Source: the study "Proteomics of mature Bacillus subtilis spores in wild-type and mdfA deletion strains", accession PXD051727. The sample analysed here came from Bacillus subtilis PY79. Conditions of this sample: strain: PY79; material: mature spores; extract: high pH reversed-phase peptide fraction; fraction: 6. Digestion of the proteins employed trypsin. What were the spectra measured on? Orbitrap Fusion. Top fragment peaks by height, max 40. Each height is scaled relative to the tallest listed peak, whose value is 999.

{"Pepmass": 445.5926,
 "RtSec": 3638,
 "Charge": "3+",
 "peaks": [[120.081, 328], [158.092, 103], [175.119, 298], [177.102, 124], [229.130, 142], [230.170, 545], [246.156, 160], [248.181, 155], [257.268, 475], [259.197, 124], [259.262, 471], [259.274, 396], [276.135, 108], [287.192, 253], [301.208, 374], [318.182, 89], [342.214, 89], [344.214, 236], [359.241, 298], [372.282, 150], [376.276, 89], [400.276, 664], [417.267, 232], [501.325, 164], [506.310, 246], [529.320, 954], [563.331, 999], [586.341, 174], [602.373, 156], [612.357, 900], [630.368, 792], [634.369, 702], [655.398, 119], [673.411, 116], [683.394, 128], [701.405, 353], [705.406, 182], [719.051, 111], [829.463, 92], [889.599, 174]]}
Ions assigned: 175.119: y1 +R, 246.156: y2 +A, 359.241: y3 +L, 506.310: y4 +F, 563.331: y5 +G, 634.369: y6 +A, 705.406: y7 +A, 301.208: b1 +[TMT6plex]-A, 400.276: b2 +V, 529.320: b3 +E, 630.368: b4 +T, 701.405: b5 +A, 829.463: b7 +AG, 158.092: y1-17, 229.130: y2-17, 342.214: y3-17, 612.357: b4-18, 683.394: b5-18, 372.282: a2, 501.325: a3, 602.373: a4, 673.411: a5, 276.135: int. AGF, 318.182: int. GFL, 120.081: Imm-F, 230.170: whole tag
Assignment: [TMT6plex]-AVETAAGFLAR
Conf.: 99%
PTMs: a TMT 6/10/11-plex tag on the N-terminus
Chemical formula: C57[13C]4H100N15[15N]O17
Theoretical neutral mass: 1333.7557 Da
Share of listed intensity explained: 74%
Observed mass: 1333.756 Da